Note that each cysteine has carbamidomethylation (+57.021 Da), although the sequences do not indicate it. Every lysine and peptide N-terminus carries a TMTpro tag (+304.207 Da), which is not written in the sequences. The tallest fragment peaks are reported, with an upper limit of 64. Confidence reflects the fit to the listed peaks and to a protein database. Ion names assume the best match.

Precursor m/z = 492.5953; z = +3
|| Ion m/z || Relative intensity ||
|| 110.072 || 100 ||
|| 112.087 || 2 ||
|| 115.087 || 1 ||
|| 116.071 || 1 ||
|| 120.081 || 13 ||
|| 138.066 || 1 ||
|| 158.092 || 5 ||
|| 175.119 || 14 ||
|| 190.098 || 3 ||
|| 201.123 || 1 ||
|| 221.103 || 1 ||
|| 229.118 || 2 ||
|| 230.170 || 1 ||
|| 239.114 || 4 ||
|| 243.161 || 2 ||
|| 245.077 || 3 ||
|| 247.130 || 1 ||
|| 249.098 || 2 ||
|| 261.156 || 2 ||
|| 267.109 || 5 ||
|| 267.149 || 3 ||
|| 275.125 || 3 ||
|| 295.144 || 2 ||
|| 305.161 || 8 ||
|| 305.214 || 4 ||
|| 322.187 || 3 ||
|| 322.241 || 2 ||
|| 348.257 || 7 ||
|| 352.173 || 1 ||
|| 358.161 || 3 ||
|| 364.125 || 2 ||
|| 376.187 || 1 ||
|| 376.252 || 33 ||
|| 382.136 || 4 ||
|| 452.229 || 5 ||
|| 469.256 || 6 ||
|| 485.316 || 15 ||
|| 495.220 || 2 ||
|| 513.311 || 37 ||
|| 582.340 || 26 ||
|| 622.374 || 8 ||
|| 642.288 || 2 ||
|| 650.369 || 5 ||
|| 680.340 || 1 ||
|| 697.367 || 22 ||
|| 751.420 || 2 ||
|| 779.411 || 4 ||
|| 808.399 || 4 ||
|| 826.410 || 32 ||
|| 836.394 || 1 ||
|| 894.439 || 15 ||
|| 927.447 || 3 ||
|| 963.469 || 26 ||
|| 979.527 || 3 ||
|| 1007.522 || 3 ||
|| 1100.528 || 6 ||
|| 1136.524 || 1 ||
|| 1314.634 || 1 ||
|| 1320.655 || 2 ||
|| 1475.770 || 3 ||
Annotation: 175.119 = y1, 322.187 = y2, 469.256 = y3, 582.340 = y4, 697.367 = y5, 826.410 = y6, 963.469 = y7, 1100.528 = y8, 376.252 = b1, 513.311 = b2, 650.369 = b3, 779.411 = b4, 894.439 = b5, 1007.522 = b6, 158.092 = y1-NH3, 305.161 = y2-NH3, 452.229 = y3-NH3, 680.340 = y5-NH3, 808.399 = y6-H2O, 348.257 = a1, 485.316 = a2, 622.374 = a3, 751.420 = a4, 979.527 = a6, 1475.770 = precursor, 201.123 = int. DI-CO, 229.118 = int. DI, 239.114 = int. HE-CO, 245.077 = int. ED, 247.130 = int. HH-CO, 249.098 = int. HE-H2O, 261.156 = int. IF, 267.109 = int. HE, 267.149 = int. FF-CO, 275.125 = int. HH, 295.144 = int. FF, 358.161 = int. EDI, 364.125 = int. HED-H2O, 376.187 = int. DIF, 382.136 = int. HED, 495.220 = int. HEDI, 110.072 = imm(H), 112.087 = imm(R-NH3), 120.081 = imm(F), 305.214 = tag ion
Peptide call: AHHEDIFFR (99%)
Mods: only the fixed ones; Chemical formula: C62[13C]7H99N17[15N]2O17; Explained intensity: 95%; Protein: Pentraxin family member (LOC103048870, A0A9F5IMP3); Protein's organism: Python bivittatus; Observed mass: 1474.764 Da; Order not fixed by the main ion series: none

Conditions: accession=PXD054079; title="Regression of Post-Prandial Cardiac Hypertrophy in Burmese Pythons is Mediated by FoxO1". The sample was obtained from Python bivittatus. Experimental condition: material: heart ventricle tissue; mixed: pooled feeding timepoints (TMT multiplex). Cleaved with trypsin. Source instrument: Q Exactive HF-X. Charge deconvolution was applied to those fragments whose charge was readable.